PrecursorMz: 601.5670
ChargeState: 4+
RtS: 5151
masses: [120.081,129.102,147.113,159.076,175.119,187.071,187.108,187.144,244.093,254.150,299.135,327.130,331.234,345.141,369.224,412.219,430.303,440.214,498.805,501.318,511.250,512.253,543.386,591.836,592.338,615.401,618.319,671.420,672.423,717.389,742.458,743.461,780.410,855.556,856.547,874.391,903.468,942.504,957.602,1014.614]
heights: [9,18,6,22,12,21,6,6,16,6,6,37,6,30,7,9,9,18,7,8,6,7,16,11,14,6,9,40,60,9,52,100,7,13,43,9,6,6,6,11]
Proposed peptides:
1. SKLDAEVSKWDDSGNDIIVLAK 60%
Measured neutral mass: 2402.239 Da
Explained peaks:
147.113: y1
331.234: y3
430.303: y4
543.386: y5
874.391: b16 2+
129.102: y1-H2O

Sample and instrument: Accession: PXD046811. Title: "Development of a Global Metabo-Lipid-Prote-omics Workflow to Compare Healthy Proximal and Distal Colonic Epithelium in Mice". Species sampled: Mus musculus. Conditions of this sample: genotype: wild type; health: healthy. The digest was prepared with trypsin. Instrument = Q Exactive HF-X; fragmentation = HCD.